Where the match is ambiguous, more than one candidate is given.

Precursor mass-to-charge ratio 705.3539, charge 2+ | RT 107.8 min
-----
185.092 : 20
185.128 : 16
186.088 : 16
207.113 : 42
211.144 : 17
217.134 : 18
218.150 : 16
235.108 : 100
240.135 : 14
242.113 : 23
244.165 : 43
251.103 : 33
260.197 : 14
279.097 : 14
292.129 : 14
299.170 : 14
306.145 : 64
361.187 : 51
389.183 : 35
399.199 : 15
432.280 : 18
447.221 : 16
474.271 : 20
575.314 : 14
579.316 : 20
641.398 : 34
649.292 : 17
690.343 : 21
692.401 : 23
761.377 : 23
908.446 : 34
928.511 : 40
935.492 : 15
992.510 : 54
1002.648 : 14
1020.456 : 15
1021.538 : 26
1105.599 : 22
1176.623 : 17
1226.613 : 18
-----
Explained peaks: y2 +AK (218.150); y5 +GGD (447.221); y6 +K (575.314); y7 +D (690.343); y8 +A (761.377); y9 +F (908.446); y10 +L (1021.538); b2 +PS (185.092); b3 +G (242.113); b4 +F (389.183); a4 (361.187); SGF internal (292.129)
What it could be:
1. PSGFLFADKGGDAK (99%)
Mods: none | Calculated monoisotopic mass: 1408.6987 Da | Mass error: -3.9 ppm | Backbone bonds with an ion: 9 of 13 | From protein: CRISPR-associated protein, CT1974 family (CT1974, Q8KB24) | Position in protein: 46-59 | Organism: Chlorobaculum tepidum | Precursor neutral mass: 1408.693 Da | Specificity: one end was not made by the enzyme | Residues the ladder does not order: P1-S2, G10-D12, A13-K14

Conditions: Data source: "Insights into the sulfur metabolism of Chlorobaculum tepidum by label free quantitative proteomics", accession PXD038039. Sample species: Chlorobaculum tepidum TLS. The sample was digested using trypsin. Tandem mass spectra were obtained by HCD.